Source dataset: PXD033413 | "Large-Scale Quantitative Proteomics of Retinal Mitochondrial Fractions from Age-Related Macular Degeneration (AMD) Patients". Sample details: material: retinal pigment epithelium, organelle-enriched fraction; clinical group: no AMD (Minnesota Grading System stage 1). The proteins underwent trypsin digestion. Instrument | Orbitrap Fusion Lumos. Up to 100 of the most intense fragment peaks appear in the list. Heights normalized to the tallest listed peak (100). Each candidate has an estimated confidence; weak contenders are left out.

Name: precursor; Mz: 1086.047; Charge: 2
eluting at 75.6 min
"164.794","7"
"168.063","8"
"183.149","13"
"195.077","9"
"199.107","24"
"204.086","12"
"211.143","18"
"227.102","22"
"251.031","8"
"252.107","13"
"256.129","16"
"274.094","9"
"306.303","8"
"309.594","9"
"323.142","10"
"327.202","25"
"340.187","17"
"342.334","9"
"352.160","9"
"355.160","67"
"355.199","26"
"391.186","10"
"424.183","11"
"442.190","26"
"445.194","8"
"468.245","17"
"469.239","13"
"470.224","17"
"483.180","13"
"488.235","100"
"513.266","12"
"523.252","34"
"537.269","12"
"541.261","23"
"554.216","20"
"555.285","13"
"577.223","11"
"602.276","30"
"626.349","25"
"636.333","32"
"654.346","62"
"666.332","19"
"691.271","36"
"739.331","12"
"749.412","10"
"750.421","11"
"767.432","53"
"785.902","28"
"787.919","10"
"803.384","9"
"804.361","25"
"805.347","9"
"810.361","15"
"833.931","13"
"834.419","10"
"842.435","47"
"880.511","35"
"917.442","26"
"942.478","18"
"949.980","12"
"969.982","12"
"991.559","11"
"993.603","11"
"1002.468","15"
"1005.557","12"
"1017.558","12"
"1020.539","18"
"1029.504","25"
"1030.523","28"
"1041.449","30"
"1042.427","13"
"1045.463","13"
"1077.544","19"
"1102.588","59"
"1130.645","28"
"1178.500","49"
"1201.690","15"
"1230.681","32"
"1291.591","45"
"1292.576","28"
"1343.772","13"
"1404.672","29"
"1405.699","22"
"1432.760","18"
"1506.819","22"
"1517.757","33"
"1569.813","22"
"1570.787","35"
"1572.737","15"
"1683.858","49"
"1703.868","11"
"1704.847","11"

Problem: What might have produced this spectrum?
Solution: IPEQSVLLLHAC[+57.0215]AHNPTGVD
Confidence: near certain, 99%

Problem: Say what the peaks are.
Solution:
488.235 y(5)
355.160 internal PEQ
654.346 b(6)
767.432 b(7)
1683.858 b(15)
1178.500 y(11)
842.435 b(15)++
1291.591 y(12)
880.511 b(8)
1517.757 y(14)
636.333 b(6)-H2O
1041.449 y(10)
602.276 y(6)
1404.672 y(13)
1130.645 b(10)
355.199 internal PTGV
442.190 internal PEQS
626.349 a(6)
1029.504 y(19)++
199.107 internal PT
541.261 internal PEQSV
1569.813 b(14)
227.102 internal PE
1077.544 p-NH3++
1432.760 b(13)
211.143 b(2)
340.187 b(3)
468.245 b(4)
470.224 y(5)-H2O
256.129 internal PTG
810.361 y(8)
1201.690 b(11)
183.149 a(2)
555.285 b(5)
252.107 internal HN
833.931 b(15)-NH3++
537.269 b(5)-H2O
969.982 b(18)++
739.331 y(7)
993.603 b(9)
1703.868 y(16)
749.412 b(7)-H2O
391.186 y(4)

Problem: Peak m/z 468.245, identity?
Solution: At m/z 468.245: b(4), corresponding to the first 4 residues (IPEQ), charge 1+.